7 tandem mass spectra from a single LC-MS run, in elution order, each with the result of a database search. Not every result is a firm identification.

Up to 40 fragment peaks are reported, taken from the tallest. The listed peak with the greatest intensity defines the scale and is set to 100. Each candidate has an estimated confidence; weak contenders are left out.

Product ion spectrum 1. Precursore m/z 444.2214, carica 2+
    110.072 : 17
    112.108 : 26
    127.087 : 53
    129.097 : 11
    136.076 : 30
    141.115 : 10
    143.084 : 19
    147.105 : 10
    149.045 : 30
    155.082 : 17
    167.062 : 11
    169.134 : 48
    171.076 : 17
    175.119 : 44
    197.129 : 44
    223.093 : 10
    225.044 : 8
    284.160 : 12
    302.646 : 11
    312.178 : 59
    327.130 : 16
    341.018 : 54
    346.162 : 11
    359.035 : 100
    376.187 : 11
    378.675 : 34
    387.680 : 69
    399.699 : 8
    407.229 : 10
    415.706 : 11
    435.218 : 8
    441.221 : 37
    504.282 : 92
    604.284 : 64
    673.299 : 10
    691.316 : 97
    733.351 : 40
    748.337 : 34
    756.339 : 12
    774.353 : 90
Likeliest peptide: no confident match
Neutral mass: 886.428 Da

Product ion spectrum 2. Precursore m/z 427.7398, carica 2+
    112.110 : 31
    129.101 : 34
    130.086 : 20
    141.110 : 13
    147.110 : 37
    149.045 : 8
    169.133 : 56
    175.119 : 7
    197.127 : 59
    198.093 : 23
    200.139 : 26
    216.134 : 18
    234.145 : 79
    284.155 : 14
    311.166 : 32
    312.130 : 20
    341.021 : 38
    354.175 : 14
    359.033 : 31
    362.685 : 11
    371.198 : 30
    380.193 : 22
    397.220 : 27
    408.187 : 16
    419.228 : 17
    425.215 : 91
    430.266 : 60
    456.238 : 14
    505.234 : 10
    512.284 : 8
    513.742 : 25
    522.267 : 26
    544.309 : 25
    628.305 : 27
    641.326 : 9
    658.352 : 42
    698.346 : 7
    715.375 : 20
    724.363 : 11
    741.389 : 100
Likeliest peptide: [+26.0157]-LGNNPVSK, probability 60%
Neutral mass: 853.465 Da
Peak labels: y1 147.11, y2 234.15, y4 430.27, y5 544.31, y6 658.35, y7 715.38, b2 197.13, b4 425.22, b5 522.27, y1-H2O 129.10, y1-NH3 130.09, y2-H2O 216.13, y6-NH3 641.33, y7-NH3 698.35, b4-NH3 408.19, a1 112.11, a2 169.13, a4 397.22, prec-NH3++ 419.23

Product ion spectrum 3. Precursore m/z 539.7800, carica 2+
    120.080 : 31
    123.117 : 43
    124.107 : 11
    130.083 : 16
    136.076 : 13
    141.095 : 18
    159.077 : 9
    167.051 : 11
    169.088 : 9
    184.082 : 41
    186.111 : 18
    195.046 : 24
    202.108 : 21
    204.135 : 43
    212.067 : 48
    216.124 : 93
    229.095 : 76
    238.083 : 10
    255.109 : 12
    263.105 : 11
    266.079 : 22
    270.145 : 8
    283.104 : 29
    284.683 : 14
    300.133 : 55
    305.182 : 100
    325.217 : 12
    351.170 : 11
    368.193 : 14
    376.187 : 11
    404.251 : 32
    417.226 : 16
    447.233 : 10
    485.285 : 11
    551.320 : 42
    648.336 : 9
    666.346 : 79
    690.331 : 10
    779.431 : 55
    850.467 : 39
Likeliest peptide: no peptide assigned
Neutral mass: 1077.545 Da

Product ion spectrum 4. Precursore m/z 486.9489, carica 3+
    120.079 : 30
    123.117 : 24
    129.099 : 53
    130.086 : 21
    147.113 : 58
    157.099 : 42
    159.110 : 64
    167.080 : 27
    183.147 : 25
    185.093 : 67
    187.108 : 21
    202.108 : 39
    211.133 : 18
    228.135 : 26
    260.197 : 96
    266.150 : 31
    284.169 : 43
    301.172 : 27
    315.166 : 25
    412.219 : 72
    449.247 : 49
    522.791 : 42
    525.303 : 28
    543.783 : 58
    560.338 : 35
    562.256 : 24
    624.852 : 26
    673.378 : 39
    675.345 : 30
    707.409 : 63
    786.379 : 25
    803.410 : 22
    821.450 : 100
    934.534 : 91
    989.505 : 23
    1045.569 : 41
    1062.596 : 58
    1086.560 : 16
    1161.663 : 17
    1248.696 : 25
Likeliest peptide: IPSVQINFK[+57.0215]DLK, probability 60% or IPSVQINFKD[+57.0215]LK, probability 10%
Positional isomers that this scan does not fully resolve.
Neutral mass: 1457.825 Da
Peak labels (top candidate): y1 147.11, y2 260.20, y4 560.34, y5 707.41, y6 821.45, y7 934.53, y8 1062.60, y9 1161.66, y10 1248.70, y10++ 624.85, y11++ 673.38, b5 525.30, y1-NH3 130.09, y8-NH3 1045.57, y8-H2O++ 522.79, a2 183.15, internal PS-H2O 167.08, internal PS 185.09, internal SV 187.11, internal VQ 228.14, internal SVQ 315.17, internal PSVQ 412.22, imm. F 120.08

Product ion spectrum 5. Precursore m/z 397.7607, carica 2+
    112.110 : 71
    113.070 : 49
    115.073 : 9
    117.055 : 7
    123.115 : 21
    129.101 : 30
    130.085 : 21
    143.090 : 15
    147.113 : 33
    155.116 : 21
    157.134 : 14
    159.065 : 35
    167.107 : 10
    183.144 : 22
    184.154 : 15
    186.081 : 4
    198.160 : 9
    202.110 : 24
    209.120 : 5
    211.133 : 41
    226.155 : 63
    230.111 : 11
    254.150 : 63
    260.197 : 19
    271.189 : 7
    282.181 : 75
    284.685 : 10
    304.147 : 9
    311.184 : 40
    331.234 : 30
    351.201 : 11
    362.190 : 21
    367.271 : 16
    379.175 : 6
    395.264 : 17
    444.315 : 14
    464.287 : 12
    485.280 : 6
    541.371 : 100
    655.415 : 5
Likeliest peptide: [+26.0157]-INPLALK, probability 85%
Monoisotopic mass: 793.5062 Da
Mass error: +0.8 ppm
Explained intensity: 58%
Bond coverage: 6 of 6
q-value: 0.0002
Protein's organism: Homo sapiens
Neutral mass: 793.507 Da
Peak labels: y1 147.11, y2 260.20, y3 331.23, y4 444.32, y5 541.37, y5++ 271.19, y6 655.42, b2 254.15, b3 351.20, b4 464.29, y1-H2O 129.10, y1-NH3 130.09, a1 112.11, a2 226.16, internal PLA 282.18, internal PLAL 395.26

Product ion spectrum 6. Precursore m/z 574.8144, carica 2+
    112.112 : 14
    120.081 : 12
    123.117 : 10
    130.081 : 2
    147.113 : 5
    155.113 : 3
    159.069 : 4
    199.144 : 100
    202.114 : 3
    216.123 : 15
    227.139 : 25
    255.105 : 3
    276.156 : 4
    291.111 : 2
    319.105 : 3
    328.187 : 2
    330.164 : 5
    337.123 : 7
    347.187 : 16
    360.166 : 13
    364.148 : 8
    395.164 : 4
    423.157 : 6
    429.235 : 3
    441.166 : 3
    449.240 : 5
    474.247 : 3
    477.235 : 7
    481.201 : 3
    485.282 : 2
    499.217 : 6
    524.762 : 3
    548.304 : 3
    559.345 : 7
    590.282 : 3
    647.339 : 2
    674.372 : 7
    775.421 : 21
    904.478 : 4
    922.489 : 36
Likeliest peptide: [+26.0157]-SLFTDLVAEK, probability 75%
Neutral mass: 1147.614 Da
Peak labels: y1 147.11, y2 276.16, y5 559.35, y6 674.37, y7 775.42, y8 922.49, b2 227.14, b5 590.28, y3-NH3 330.16, y4-NH3 429.24, y8-H2O 904.48, a2 199.14, internal DLV 328.19, internal FTD 364.15, internal LFTD 477.24, imm. F 120.08

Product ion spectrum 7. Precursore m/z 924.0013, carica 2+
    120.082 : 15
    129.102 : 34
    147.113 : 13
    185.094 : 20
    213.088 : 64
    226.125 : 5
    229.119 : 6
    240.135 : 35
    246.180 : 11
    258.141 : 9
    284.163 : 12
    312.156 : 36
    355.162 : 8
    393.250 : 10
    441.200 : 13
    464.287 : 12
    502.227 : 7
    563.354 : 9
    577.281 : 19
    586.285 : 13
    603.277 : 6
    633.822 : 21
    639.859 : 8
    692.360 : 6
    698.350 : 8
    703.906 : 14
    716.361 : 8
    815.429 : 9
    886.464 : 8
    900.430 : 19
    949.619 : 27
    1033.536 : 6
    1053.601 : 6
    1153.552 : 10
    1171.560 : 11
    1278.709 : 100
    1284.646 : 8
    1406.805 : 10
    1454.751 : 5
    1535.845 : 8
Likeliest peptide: [+26.0157]-DAVEKPQEFTIVAFVK, probability 75%
Neutral mass: 1845.988 Da
Peak labels: y1 147.11, y2 246.18, y3 393.25, y4 464.29, y5 563.35, y9 1053.60, y11 1278.71, y11++ 639.86, y12 1406.81, y12++ 703.91, y13 1535.85, b2 213.09, b3 312.16, b4 441.20, b10 1171.56, b10++ 586.29, b11 1284.65, b12++ 692.36, b13 1454.75, y1-H2O 129.10, b10-H2O 1153.55, b10-H2O++ 577.28, b11-H2O++ 633.82, a2 185.09, a3 284.16, internal VE 229.12, internal PQE 355.16, internal PQEF 502.23, internal PQEFT 603.28, internal PQEFTI 716.36, imm. F 120.08

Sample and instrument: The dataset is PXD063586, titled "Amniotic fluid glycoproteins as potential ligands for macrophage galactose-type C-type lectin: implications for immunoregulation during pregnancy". The sample derives from Homo sapiens. The study tests whether human amniotic fluid glycoproteins bind the macrophage galactose-type C-type lectin (MGL, CLEC10A), a possible immunoregulatory route during pregnancy. Amniotic fluid proteins were isolated by MGL pull-down and by the GalNAc-binding lectins WFL and VVL, and identified by LC-MS/MS. MGL-isolated proteins were also separated by gel into fractions. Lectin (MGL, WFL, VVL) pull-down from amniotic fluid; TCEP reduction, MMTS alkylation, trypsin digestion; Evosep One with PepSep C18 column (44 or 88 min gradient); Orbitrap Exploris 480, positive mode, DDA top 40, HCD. Conditions of this sample: material: amniotic fluid. The protease here was trypsin. Spectrometer: Orbitrap Exploris 480.